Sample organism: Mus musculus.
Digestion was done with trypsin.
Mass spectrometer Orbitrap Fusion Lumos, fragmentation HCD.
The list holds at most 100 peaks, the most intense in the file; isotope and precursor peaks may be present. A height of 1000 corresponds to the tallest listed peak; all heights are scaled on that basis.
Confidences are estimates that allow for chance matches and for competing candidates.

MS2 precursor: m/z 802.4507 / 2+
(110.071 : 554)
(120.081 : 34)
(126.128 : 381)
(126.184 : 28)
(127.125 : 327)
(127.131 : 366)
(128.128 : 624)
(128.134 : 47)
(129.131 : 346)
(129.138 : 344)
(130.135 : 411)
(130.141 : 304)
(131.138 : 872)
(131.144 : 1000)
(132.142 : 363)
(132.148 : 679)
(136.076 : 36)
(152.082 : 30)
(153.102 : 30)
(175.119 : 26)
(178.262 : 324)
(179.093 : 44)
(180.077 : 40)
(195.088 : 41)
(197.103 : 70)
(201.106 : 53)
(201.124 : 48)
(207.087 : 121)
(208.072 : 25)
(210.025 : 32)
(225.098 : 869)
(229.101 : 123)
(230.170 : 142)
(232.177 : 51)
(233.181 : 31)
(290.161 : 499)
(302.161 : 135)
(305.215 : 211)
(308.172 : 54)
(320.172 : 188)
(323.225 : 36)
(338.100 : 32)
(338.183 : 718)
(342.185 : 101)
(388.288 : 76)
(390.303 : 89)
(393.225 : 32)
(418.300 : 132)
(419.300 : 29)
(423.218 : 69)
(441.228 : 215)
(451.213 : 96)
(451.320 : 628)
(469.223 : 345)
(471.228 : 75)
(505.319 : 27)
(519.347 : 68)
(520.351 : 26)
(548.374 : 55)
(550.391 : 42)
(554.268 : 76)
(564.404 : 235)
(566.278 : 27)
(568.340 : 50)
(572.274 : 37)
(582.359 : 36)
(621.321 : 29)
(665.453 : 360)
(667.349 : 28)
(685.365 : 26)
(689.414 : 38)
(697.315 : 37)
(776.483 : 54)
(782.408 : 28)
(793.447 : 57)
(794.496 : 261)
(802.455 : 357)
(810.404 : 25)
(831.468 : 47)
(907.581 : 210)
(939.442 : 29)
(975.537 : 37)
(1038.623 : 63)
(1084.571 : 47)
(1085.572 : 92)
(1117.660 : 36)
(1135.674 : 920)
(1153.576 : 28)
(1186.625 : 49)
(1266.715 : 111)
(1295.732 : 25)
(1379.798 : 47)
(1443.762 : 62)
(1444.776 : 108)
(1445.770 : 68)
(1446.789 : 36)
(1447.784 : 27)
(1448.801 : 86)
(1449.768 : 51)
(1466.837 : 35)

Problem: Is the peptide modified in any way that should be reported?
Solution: Yes, this peptide has a TMTpro tag on K11.

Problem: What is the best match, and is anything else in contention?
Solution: HSLMPMLETLK[TMTpro]
Estimated probability: 99%

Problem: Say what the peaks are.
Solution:
  451.320 y1
  564.404 y2
  665.453 y3
  794.496 y4
  907.581 y5
  1038.623 y6
  1135.674 y7
  568.340 y7++
  1266.715 y8
  1379.798 y9
  1466.837 y10
  225.098 b2
  338.183 b3
  469.223 b4
  566.278 b5
  697.315 b6
  810.404 b7
  939.442 b8
  1153.576 b10
  776.483 y4-H2O
  1117.660 y7-H2O
  207.087 b2-H2O
  320.172 b3-H2O
  451.213 b4-H2O
  197.103 a2
  441.228 a4
  782.408 a7
  793.447 prec-H2O++
  201.106 internal MP-CO
  201.124 internal SL
  229.101 internal MP
  342.185 internal LMP
  471.228 internal PMLE
  572.274 internal PMLET
  685.365 internal PMLETL
  110.071 Imm-H
  305.215 intact tag
  126.128 reporter ion
  127.125 reporter ion
  127.131 reporter ion
  128.128 reporter ion
  128.134 reporter ion
  129.131 reporter ion
  129.138 reporter ion
  130.135 reporter ion
  130.141 reporter ion
  131.138 reporter ion
  131.144 reporter ion
  132.142 reporter ion
  132.148 reporter ion